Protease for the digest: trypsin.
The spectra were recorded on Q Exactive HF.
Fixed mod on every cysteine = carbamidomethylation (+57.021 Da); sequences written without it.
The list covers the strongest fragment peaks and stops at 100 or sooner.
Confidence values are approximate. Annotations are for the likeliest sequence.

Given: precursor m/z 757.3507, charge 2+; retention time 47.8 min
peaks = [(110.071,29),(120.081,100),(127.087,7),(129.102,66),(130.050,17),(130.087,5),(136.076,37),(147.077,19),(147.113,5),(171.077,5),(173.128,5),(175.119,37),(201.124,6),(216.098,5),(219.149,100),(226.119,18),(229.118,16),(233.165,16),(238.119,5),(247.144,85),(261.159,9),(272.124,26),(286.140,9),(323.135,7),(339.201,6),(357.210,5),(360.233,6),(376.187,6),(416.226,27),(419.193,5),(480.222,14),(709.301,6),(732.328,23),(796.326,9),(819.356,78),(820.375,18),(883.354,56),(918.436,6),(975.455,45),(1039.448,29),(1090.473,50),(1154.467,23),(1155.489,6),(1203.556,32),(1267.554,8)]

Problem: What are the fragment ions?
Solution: 120.081 Imm-F, 175.119 y(1), 201.124 LD-28 internal, 219.149 a(2), 229.118 LD internal, 233.165 FL-28 internal, 247.144 b(2), 261.159 FL internal, 272.124 DGV internal, 286.140 LDG internal, 360.233 b(3), 376.187 FLD internal, 416.226 y(4)-64, 480.222 y(4), 709.301 y(6), 732.328 y(7)-64, 796.326 y(7), 819.356 y(8)-64, 883.354 y(8), 1039.448 y(10), 1090.473 y(11)-64, 1154.467 y(11), 1203.556 y(12)-64, 1267.554 y(12)

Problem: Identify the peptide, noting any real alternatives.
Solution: VFLDGVSSNDGTM(ox)R, probability 0.99

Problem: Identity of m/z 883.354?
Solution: The peak at m/z 883.354 is the ion y(8), which here means the last 8 residues (SSNDGTMR), charge 1+.

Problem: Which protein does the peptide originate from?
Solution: SAM-dependent MTase RsmB/NOP-type domain-containing protein (DPMN_175301, A0A9D4IH51), residues 259 to 272.

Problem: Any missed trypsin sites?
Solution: None.

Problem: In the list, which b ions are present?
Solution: b2 and b3.